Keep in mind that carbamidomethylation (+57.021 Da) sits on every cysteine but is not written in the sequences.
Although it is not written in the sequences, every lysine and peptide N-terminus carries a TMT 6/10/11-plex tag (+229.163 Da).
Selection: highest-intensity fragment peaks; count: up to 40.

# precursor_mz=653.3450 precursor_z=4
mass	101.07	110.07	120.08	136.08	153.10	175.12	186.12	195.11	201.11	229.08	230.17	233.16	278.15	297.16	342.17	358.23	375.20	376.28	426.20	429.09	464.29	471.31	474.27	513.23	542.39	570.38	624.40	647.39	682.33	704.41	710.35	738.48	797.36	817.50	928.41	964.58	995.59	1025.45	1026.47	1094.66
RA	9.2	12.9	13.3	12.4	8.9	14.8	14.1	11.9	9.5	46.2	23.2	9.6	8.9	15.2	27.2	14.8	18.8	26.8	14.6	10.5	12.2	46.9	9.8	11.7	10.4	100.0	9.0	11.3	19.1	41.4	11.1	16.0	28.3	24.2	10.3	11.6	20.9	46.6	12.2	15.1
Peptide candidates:
#1 GAIVPAQEVPPPTVPMDYSWAR - 0.99
PTMs: only the fixed ones | Elemental formula: C117[13C]4H185N28[15N]O33S | Precursor error: -0.2 ppm | Share of listed intensity explained: 57% | Source protein: ATP-citrate synthase (Acly, P16638) | Location: 807-828 | Protein's organism: Rattus norvegicus | Order not shown by the fragments: G1-A2, P5-A6, Q7-E8, P11-V14, Y18-A21
Explained peaks: 175.12 y1+, 682.33 y5+, 797.36 y6+, 928.41 y7+, 1025.45 y8+, 513.23 y8++, 710.35 y12++, 358.23 b2+, 471.31 b3+, 570.38 b4+, 738.48 b6+, 995.59 b8+, 1094.66 b9+, 542.39 a4+, 195.11 int(PP), 297.16 int(PAQ), 426.20 int(PAQE), 101.07 immonium Q, 136.08 immonium Y, 230.17 cleaved tag

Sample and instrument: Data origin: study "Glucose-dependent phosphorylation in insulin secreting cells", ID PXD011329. Sample origin: Rattus norvegicus. Sample details: strain: INS-1E; material: cell lysate; medium: Krebs-Ringer bicarbonate HEPES buffer; multiplexed conditions: high glucose 16.7 mM and low glucose 2.5 mM at 5, 30 and 60 min. Digestion of the proteins employed trypsin. Note that the instrument was LTQ Orbitrap Elite.